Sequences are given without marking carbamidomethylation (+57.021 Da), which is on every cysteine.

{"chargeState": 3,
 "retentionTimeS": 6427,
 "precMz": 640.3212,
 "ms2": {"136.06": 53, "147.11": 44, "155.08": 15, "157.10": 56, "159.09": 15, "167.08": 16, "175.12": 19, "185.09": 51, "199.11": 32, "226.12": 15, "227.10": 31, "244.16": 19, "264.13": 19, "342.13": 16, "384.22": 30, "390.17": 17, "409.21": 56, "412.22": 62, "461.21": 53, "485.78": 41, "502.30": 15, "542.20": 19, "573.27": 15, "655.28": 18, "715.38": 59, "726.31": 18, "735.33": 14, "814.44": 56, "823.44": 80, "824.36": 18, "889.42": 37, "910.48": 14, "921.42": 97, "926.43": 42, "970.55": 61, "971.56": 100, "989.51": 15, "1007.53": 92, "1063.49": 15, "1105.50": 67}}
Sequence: LKSPSMAVPSPGWVAS(ph)PK
Confidence: firm, 99%
Other contenders: n/a
Molecular formula: C84H136N21O26PS
Monoisotopic mass: 1917.9424 Da
Mass error: -0.3 ppm
Backbone bonds with an ion: 6 of 17
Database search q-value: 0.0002
Stretches of unproven order: L1-A7, P9-S10, G12-S16
Fragment ions: 921.42 (y8), 1007.53 (y10-H3PO4), 823.44 (y8-H3PO4), 1105.50 (y10), 412.22 (y8-H3PO4 2+), 715.38 (b7), 157.10 (y3-H3PO4 2+), 814.44 (b8), 461.21 (y8 2+), 185.09 (int(SP)), 147.11 (y1), 384.22 (y4-H3PO4), 244.16 (y2), 824.36 (y7), 167.08 (int(SP-H2O)), 159.09 (imm(W)), 155.08 (int(PG)), 910.48 (y9-H3PO4)

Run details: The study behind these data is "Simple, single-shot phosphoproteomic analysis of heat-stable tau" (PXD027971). The study's record names Macaca mulatta and Rattus norvegicus. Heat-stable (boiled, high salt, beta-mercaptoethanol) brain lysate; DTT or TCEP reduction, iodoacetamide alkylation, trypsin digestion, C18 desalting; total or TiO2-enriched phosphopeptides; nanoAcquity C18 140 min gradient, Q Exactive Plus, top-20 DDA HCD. Sample conditions: material: dorsolateral prefrontal cortex; time: 7 years of age; age group: young; extract: heat-stable fraction, TiO2 phosphopeptide enrichment. Proteins were cut into peptides with trypsin.